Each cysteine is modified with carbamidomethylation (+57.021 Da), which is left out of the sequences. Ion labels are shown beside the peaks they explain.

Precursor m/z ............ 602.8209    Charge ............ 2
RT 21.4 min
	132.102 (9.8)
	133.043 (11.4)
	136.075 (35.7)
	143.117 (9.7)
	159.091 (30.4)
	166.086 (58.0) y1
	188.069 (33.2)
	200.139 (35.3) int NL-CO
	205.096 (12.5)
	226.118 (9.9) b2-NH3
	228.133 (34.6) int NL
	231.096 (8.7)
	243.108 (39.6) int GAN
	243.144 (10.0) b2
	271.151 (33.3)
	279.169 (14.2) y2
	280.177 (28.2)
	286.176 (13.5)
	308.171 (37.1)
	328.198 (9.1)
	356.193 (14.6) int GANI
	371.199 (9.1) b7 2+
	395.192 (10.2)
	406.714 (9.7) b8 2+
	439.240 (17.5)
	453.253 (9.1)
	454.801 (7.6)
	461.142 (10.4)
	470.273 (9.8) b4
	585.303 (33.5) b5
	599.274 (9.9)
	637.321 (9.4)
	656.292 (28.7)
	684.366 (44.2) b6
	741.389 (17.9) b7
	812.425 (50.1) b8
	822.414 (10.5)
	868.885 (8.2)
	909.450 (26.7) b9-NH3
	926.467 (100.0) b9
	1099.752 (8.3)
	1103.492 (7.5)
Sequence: NKNLDVGANIF
Conf.: almost certain
Modified residues: none; Calculated monoisotopic mass: 1203.6248 Da; Mass error: +2.0 ppm; Bonds covered: 8 of 10; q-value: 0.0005; Taxon: Mus musculus; Stretches of unproven order: N1-K2, N3-L4

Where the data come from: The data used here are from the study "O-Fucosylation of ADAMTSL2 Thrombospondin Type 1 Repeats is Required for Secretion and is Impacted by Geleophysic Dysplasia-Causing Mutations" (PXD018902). Sample: Mus musculus. Ni-NTA-purified ADAMTSL2-Myc-6xHis denatured in urea, reduced with TCEP, alkylated with iodoacetamide, digested with trypsin or chymotrypsin, ZipTip desalted; nano-LC C18 30 min gradient, Q Exactive positive mode, top-10 HCD data-dependent MS/MS. Sample conditions: strain: HEK293T (expression host); material: purified recombinant ADAMTSL2-Myc-6xHis protein. The digesting enzyme was chymotrypsin. Precursors were fragmented using HCD; instrument: Q Exactive.